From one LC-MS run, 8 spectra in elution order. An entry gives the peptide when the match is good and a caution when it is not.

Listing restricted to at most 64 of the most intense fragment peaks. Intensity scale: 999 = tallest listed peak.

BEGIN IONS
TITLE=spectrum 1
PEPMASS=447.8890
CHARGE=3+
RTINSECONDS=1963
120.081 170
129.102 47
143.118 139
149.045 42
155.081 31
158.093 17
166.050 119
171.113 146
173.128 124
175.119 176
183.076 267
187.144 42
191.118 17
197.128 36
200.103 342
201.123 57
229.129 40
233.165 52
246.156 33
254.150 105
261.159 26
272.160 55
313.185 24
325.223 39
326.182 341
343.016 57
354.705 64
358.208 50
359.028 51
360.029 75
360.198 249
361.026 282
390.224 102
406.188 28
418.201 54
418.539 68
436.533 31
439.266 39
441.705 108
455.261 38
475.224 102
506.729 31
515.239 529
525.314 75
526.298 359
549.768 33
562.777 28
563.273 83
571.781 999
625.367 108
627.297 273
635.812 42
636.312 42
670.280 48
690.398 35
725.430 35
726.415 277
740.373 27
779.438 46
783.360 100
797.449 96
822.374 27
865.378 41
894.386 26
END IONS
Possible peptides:
- AQIFANTVDNAR plus a sodium ion in place of a proton (+21.982 Da), site not determined (0.90)
Protein: Keratin, type I cytoskeletal 18 (KRT18, P05783)
Fragment ions:
| m/z | ion |
|---|---|
| 120.081 | imm(F) |
| 158.093 | y1-NH3 |
| 173.128 | int. TV-CO |
| 175.119 | y1 |
| 183.076 | b2-NH3 |
| 200.103 | b2 |
| 201.123 | int. TV |
| 229.129 | y2-NH3 |
| 233.165 | int. IF-CO |
| 246.156 | y2 |
| 261.159 | int. IF |
| 313.185 | b3 |
| 360.198 | y3 |
| 406.188 | y7++ |
| 441.705 | y8++ |
| 506.729 | y9-NH3++ |
| 515.239 | y9++ |
| 562.777 | y10-H2O++ |
| 563.273 | y10-NH3++ |
| 571.781 | y10++ |
| 627.297 | y11-NH3++ |
| 635.812 | y11++ |
| 636.312 | y11++ 13C |
| 865.378 | y8-NH3 |

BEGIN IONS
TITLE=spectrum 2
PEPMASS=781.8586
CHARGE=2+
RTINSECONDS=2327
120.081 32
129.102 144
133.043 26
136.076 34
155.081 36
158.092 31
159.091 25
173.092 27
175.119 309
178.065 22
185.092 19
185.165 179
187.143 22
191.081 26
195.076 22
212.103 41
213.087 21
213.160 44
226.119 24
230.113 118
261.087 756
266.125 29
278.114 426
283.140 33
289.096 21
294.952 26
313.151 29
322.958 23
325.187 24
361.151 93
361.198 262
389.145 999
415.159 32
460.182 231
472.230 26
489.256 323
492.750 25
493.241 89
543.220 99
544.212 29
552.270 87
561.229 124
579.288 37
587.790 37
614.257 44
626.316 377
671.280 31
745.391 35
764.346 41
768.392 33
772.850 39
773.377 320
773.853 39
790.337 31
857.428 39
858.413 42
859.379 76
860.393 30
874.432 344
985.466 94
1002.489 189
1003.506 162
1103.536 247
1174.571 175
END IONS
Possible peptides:
- YNQ[Ammonia-loss]ATQTFHQWR (0.45)
- YN[Ammonia-loss]QATQTFHQWR (0.30)
The doubt is over which residue is modified.
Fragment ions for the first candidate:
| m/z | ion |
|---|---|
| 120.081 | imm(F) |
| 136.076 | imm(Y) |
| 155.081 | int. AT-H2O |
| 158.092 | y1-NH3 |
| 159.091 | imm(W) |
| 173.092 | int. AT |
| 175.119 | y1 |
| 212.103 | int. TQ-H2O |
| 230.113 | int. TQ |
| 261.087 | b2-NH3 |
| 266.125 | int. HQ |
| 278.114 | b2 |
| 361.151 | a3 |
| 361.198 | y2 |
| 389.145 | b3 |
| 460.182 | b4 |
| 472.230 | y3-NH3 |
| 489.256 | y3 |
| 543.220 | b5-H2O |
| 552.270 | y8++ |
| 561.229 | b5 |
| 587.790 | y9++ |
| 626.316 | y4 |
| 671.280 | b6-H2O |
| 772.850 | parent-H2O++ |
| 773.377 | y5 |
| 790.337 | b7 |
| 874.432 | y6 |
| 985.466 | y7-NH3 |
| 1002.489 | y7 |
| 1103.536 | y8 |
| 1174.571 | y9 |

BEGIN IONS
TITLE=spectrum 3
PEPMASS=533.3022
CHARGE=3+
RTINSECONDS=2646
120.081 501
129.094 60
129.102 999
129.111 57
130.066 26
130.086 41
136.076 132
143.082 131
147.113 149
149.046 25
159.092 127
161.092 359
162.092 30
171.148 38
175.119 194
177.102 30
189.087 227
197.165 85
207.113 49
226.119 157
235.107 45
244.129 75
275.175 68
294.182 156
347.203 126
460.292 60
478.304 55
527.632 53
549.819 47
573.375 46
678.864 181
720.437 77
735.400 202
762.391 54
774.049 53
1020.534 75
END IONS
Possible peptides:
- KIEEIKDFLLTAR + a sodium ion in place of a proton (+21.982 Da) (site open) (0.90)
Protein: Large ribosomal subunit protein eL38 (RPL38, P63173)
Fragment ions:
| m/z | ion |
|---|---|
| 120.081 | imm(F) |
| 175.119 | y1 |
| 347.203 | y3 |
| 460.292 | y4 |
| 527.632 | parent-NH3+++ |
| 549.819 | y9++ |
| 573.375 | y5 |
| 678.864 | y11++ |
| 720.437 | y6 |
| 735.400 | y12++ |

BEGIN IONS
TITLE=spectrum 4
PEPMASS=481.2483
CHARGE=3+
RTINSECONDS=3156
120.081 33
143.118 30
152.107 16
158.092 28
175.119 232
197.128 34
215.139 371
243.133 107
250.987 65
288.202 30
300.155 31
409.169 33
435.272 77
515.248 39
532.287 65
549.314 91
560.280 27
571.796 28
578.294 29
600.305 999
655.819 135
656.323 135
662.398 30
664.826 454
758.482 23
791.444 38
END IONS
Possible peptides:
- LEGLTDEINFLR, carrying a sodium ion in place of a proton (+21.982 Da) at an undetermined site (0.90)
Protein: Keratin, type II cytoskeletal 8 (KRT8, P05787)
Fragment ions:
| m/z | ion |
|---|---|
| 120.081 | imm(F) |
| 158.092 | y1-NH3 |
| 175.119 | y1 |
| 215.139 | a2 |
| 243.133 | b2 |
| 288.202 | y2 |
| 300.155 | b3 |
| 409.169 | int. GLTD[Cation:Na] |
| 435.272 | y3 |
| 515.248 | y8++ |
| 532.287 | y4-NH3 |
| 549.314 | y4 |
| 571.796 | y9++ |
| 600.305 | y10++ |
| 655.819 | y11-H2O++ |
| 656.323 | y11-H2O++ 13C |
| 662.398 | y5 |
| 664.826 | y11++ |
| 791.444 | y6 |

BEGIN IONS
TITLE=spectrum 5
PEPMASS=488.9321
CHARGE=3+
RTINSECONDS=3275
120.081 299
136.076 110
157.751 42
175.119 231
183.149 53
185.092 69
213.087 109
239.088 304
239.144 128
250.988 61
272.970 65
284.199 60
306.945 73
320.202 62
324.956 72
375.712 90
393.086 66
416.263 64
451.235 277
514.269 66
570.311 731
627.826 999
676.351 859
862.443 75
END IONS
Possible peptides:
- LPDIFEAQIAGLR with a sodium ion in place of a proton (+21.982 Da); the site is not settled (0.40)
Fragment ions:
| m/z | ion |
|---|---|
| 120.081 | imm(F) |
| 175.119 | y1 |
| 183.149 | a2 |
| 185.092 | int. PD-CO |
| 213.087 | int. PD |
| 416.263 | y4 |
| 451.235 | y12+++ |
| 570.311 | y10++ |
| 627.826 | y11++ |
| 676.351 | y12++ |
| 862.443 | y8-NH3 |

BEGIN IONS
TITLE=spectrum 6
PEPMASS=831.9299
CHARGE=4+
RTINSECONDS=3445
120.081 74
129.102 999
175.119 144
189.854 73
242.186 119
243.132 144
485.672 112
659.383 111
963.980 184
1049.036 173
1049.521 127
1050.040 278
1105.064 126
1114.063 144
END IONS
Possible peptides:
- KLNTTTM[Oxidation]SNATANSSIRPIFGGTVYHSPVSR via the M+1 peak (0.50)
Fragment ions:
| m/z | ion |
|---|---|
| 120.081 | imm(F) |
| 175.119 | y1 |
| 242.186 | b2 |
| 659.383 | b6 |

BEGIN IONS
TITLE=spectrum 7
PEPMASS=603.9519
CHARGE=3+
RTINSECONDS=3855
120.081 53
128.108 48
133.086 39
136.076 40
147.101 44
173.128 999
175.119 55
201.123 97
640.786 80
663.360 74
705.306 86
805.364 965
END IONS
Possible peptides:
- TVSIEEFFGDLNNFR + a sodium ion in place of a proton (+21.982 Da) (site open) (0.40)
Fragment ions:
| m/z | ion |
|---|---|
| 120.081 | imm(F) |
| 173.128 | a2 |
| 175.119 | y1 |
| 201.123 | b2 |
| 640.786 | y10++ |
| 663.360 | y5 |
| 705.306 | y11++ |
| 805.364 | y13++ |

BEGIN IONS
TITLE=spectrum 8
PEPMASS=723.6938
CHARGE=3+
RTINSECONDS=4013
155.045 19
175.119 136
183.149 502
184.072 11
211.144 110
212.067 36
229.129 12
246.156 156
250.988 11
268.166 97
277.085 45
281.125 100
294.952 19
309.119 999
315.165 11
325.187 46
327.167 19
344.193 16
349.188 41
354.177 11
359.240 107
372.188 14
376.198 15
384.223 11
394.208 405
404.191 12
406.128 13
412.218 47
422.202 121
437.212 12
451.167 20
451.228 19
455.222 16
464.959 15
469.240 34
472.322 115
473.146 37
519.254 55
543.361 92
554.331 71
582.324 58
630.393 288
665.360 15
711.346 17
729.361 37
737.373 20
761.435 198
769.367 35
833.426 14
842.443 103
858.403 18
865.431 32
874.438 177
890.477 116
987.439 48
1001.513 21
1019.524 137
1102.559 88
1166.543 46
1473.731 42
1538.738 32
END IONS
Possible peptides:
- GN[Ammonia-loss]GPLPLGGSGLM[Oxidation]EEMSALLAR (0.70)
Fragment ions:
| m/z | ion |
|---|---|
| 155.045 | b2 |
| 175.119 | y1 |
| 183.149 | int. PL-CO |
| 184.072 | a3 |
| 211.144 | int. PL |
| 212.067 | b3 |
| 229.129 | y2-NH3 |
| 246.156 | y2 |
| 268.166 | int. GPL |
| 277.085 | int. M[Oxidation]E |
| 281.125 | a4 |
| 309.119 | b4 |
| 315.165 | int. LGGS |
| 325.187 | int. PLGG |
| 359.240 | y3 |
| 394.208 | a5 |
| 404.191 | b5-H2O |
| 406.128 | int. M[Oxidation]EE |
| 412.218 | int. PLGGS |
| 422.202 | b5 |
| 469.240 | int. PLGGSG |
| 472.322 | y4 |
| 519.254 | b6 |
| 543.361 | y5 |
| 630.393 | y6 |
| 729.361 | b9-NH3 |
| 737.373 | y15-CH4SO++ |
| 761.435 | y7 |
| 769.367 | y15++ |
| 842.443 | y17-CH4SO++ |
| 865.431 | y17-H2O++ |
| 874.438 | y17++ |
| 890.477 | y8 |
| 1001.513 | y9-H2O |
| 1019.524 | y9 |
| 1102.559 | y10-CH4SO |
| 1166.543 | y10 |
| 1473.731 | y15-CH4SO |

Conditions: Taxon: Homo sapiens. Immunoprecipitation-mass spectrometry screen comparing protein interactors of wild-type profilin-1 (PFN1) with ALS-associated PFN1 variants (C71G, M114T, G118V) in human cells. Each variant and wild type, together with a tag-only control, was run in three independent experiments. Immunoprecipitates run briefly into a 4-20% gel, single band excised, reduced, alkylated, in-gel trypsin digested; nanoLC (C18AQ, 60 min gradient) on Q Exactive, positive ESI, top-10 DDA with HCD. Protein cleavage by trypsin. Instrument and fragmentation method: Q Exactive, HCD.